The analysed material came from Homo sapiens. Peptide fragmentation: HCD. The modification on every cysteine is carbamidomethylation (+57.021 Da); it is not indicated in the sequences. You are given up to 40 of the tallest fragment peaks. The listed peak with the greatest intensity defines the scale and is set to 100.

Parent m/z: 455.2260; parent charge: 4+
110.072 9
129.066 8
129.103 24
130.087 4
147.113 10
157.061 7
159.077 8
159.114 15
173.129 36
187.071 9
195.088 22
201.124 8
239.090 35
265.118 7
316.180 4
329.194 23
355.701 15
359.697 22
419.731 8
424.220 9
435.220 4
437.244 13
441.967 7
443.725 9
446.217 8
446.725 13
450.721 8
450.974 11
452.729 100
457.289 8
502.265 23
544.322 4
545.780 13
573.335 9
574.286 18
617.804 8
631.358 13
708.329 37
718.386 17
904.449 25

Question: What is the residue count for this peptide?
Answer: The peptide has 19 residues.

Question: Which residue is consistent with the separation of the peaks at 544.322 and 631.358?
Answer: The residue matching the gap of 87.036 is serine (S), residue mass 87.032.

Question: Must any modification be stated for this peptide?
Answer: The answer is no.

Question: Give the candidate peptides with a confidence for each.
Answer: GHKSSSSGSVGESSSKGPR
Confidence: 0.99

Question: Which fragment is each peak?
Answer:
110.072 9 immonium H
129.066 8 n/a
129.103 24 n/a
130.087 4 n/a
147.113 10 n/a
157.061 7 n/a
159.077 8 int(GE-CO)
159.114 15 n/a
173.129 36 n/a
187.071 9 int(GE)
195.088 22 b2
201.124 8 n/a
239.090 35 n/a
265.118 7 n/a
316.180 4 y6^2
329.194 23 y3
355.701 15 n/a
359.697 22 y7^2
419.731 8 n/a
424.220 9 y8^2
435.220 4 n/a
437.244 13 n/a
441.967 7 n/a
443.725 9 y9-H2O^2
446.217 8 n/a
446.725 13 n/a
450.721 8 precursor-H2O^4
450.974 11 precursor-H2O^4 iso1
452.729 100 y9^2
457.289 8 y4
502.265 23 y10^2
544.322 4 y5
545.780 13 y11^2
573.335 9 n/a
574.286 18 y12^2
617.804 8 y13^2
631.358 13 y6
708.329 37 n/a
718.386 17 y7
904.449 25 y9

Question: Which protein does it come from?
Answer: Keratin, type I cytoskeletal 10 (KRT10, P13645), residues 565 to 583.